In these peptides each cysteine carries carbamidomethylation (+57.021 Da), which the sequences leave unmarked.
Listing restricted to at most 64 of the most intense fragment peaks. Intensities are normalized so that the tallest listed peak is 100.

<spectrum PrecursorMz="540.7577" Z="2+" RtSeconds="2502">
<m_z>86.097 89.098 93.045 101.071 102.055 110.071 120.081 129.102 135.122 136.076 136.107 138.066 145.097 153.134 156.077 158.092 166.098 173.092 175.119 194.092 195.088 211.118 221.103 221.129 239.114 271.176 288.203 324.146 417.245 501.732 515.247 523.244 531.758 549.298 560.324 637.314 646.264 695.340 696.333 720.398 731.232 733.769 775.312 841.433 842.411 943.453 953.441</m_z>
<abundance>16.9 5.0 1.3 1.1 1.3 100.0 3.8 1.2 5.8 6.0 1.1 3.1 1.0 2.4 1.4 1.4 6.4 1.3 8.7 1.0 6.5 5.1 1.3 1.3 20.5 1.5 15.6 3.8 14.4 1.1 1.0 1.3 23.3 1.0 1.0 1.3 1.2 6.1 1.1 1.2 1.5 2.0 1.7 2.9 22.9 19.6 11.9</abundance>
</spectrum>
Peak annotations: y1 at 175.119; y2 at 288.203; y3 at 417.245; y5 at 695.340; y6 at 842.411; y7 at 943.453; b2 at 239.114; y1-NH3 at 158.092; y2-NH3 at 271.176; y4-NH3 at 515.247; b2-H2O at 221.103; b5-H2O at 646.264; b6-H2O at 775.312; a2 at 211.118; precursor-H2O²⁺ at 531.758; immonium L/I at 86.097; immonium E at 102.055; immonium H at 110.071; immonium F at 120.081; immonium Y at 136.076
Suggested sequence: HTFYN[Deamidated]ELR
Confidence: very strong
Molecular formula: C49H69N13O15; Calculated mass: 1079.5036 Da; Intensity explained: 80%; Backbone bonds with an ion: 6 of 7; Neutral mass: 1079.501 Da; Order taken from the database: Y4-N5

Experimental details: Species sampled: Homo sapiens. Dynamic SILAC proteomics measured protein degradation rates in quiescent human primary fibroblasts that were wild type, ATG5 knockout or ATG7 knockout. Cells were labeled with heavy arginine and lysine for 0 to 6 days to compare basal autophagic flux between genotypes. Frag. method: HCD.